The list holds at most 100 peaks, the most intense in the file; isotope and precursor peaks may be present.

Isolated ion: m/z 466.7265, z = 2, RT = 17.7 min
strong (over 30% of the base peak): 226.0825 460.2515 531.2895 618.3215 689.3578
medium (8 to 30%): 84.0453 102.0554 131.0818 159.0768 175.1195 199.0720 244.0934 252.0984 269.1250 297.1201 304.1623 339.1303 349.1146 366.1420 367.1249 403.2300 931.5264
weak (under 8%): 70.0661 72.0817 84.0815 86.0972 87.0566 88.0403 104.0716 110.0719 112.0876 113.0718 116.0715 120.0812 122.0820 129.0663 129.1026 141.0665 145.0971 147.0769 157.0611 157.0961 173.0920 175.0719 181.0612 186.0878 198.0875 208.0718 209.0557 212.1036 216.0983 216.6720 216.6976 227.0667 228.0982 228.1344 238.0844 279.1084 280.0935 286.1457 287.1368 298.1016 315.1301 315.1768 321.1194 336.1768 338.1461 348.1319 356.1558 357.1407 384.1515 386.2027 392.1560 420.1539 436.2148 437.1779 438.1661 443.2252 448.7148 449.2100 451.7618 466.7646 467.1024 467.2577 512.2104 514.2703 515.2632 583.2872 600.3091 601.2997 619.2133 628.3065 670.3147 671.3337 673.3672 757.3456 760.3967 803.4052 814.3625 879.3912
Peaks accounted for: 175.1195 is y1, 304.1623 is y2, 403.2300 is y3, 460.2515 is y4, 531.2895 is y5, 618.3215 is y6, 689.3578 is y7, 803.4052 is y8, 244.0934 is b2, 315.1301 is b3, 386.2027 is y3-NH3, 443.2252 is y4-NH3, 600.3091 is y6-H2O, 601.2997 is y6-NH3, 336.1768 is y7-H2O++, 226.0825 is b2-H2O, 227.0667 is b2-NH3, 297.1201 is b3-H2O, 298.1016 is b3-NH3, 384.1515 is b4-H2O, 512.2104 is b6-H2O, 102.0554 is a1, 216.0983 is a2, 287.1368 is a3, 129.0663 is internal AG, 129.1026 is internal GV-CO, 131.0818 is internal AS-CO, 141.0665 is internal AS-H2O, 157.0961 is internal GV, 159.0768 is internal AS, 186.0878 is internal NA, 228.1344 is internal AGV, 72.0817 is immonium V, 84.0453 is immonium E-H2O, 87.0566 is immonium N, 112.0876 is immonium R-NH3
Suggested sequence: ENASAGVER [99%]
PTMs: none | Elemental formula: C36H61N13O16 | Calculated mass: 931.4359 Da | Precursor mass error: +2.7 ppm | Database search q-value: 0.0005 | Species: Homo sapiens | Neutral mass: 931.438 Da | Order not shown by the fragments: none

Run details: The sample is from Homo sapiens. Conditions of this sample: extract: MHC class I immunoprecipitated peptides. A protease was not used on the sample before the peptides were measured. Mass spectrometer used: orbitrap.